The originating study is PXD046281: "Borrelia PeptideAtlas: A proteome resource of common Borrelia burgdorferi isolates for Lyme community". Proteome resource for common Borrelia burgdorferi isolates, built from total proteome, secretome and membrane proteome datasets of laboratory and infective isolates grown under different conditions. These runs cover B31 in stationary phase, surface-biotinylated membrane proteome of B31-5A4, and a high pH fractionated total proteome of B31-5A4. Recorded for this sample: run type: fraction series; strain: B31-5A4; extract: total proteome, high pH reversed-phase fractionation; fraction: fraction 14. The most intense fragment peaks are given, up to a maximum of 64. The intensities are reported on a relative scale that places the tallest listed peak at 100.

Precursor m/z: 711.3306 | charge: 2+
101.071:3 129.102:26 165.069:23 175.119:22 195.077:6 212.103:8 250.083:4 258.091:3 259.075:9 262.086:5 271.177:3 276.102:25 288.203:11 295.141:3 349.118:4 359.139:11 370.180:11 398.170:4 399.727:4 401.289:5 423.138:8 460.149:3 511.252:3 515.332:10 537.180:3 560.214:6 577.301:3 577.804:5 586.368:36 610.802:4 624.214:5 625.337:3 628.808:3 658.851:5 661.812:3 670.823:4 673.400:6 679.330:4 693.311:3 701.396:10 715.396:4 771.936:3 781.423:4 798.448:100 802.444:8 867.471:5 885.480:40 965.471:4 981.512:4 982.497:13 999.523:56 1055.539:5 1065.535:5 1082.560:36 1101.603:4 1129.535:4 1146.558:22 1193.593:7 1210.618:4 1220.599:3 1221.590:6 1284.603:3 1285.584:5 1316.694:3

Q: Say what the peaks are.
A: 175.119 is y1 +R; 288.203 is y2 +I; 401.289 is y3 +I; 515.332 is y4 +N; 586.368 is y5 +A; 701.396 is y6 +D; 798.448 is y7 +P; 399.727 is y7^2; 885.480 is y8 +S; 999.523 is y9 +N; 1146.558 is y10 +M(+15.99); 276.102 is b2 +M(+15.99)Q; 423.138 is b3 +M(+15.99); 537.180 is b4 +N; 624.214 is b5 +S; 271.177 is y2-17; 781.423 is y7-17; 867.471 is y8-18; 981.512 is y9-18; 982.497 is y9-17; 1082.560 is y10-64; 1129.535 is y10-17; 1210.618 is y11-64; 628.808 is y11-18^2; 212.103 is b2-64; 258.091 is b2-18; 259.075 is b2-17; 359.139 is b3-64; 560.214 is b5-64; 679.330 is prec-64^2; 262.086 is internal M(+15.99)N; 349.118 is internal M(+15.99)NS; 398.170 is internal PDAN; 511.252 is internal PDANI; 101.071 is Q immonium

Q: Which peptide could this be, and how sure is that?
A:
#1 M(+15.99)QM(+15.99)NSPDANIIR [very high]

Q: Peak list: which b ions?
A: b2, b3, b4 and b5.